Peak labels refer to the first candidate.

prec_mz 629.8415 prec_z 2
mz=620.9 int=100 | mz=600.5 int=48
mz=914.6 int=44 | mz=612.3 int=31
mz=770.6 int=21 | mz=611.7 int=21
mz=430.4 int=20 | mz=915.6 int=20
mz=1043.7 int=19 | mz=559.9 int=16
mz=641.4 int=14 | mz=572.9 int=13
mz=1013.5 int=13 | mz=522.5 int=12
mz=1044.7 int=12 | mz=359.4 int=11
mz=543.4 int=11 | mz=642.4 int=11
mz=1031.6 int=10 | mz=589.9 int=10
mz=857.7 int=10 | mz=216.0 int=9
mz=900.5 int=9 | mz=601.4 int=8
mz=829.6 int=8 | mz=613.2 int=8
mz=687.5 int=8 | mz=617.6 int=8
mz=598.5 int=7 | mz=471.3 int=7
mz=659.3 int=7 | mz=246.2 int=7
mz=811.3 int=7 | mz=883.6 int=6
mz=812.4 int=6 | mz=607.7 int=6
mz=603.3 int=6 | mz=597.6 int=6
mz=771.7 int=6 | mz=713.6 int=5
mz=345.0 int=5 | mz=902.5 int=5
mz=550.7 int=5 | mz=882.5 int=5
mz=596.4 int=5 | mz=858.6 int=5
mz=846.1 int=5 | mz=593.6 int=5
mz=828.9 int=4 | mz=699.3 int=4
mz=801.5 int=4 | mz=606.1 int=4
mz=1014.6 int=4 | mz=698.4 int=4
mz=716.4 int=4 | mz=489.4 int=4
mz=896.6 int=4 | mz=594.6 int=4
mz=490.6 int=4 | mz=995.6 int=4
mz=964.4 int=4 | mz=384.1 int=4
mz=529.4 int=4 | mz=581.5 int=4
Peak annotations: y2 +AR (246.2), y3 +I (359.4), y4 +A (430.4), y5 +L (543.4), y6 +G (600.5), y7 +L (713.6), y8 +G (770.6), y9 +S (857.7), y10 +G (914.6), y11 +E (1043.7), y11(2+) (522.5), y12(2+) +T (572.9), b5 (489.4), b7 +GL (659.3), b8 +G (716.4), b9 +L (829.6), b10 +A (900.5), b11 +I (1013.5), y10-H2O (896.6), b4-H2O (384.1), b5-H2O (471.3), b7-H2O (641.4), b8-H2O (698.4), b8-NH3 (699.3), b10-H2O (882.5), b10-NH3 (883.6), b11-H2O (995.6), a9 (801.5), prec-H2O(2+) (620.9), y6 M+1 (601.4), y8 M+1 (771.7), y9 M+1 (858.6), y10 M+1 (915.6), b11 M+1 (1014.6), y11 M+1 (1044.7)
Candidate: NTEGSGLGLAIAR, 0.99
Elemental formula: C52H91N17O19
Precursor error: +0.6 ppm
Intensity explained: 68%
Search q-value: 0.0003
Stretches of unproven order: A12-R13

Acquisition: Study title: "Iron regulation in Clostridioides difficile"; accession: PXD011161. Source organism: Clostridioides difficile 050-P50-2011. Sample details: material: cells (cytoplasmic proteome); genotype: wild type; treatment: high iron; dose: 15 µM iron; time: exponential growth phase; medium: Clostridium difficile minimal medium (CDMM). Enzyme used for proteolysis: trypsin. How were the spectra acquired? On LTQ Orbitrap Elite, using CID. Fragment tolerance: 0.5 m/z.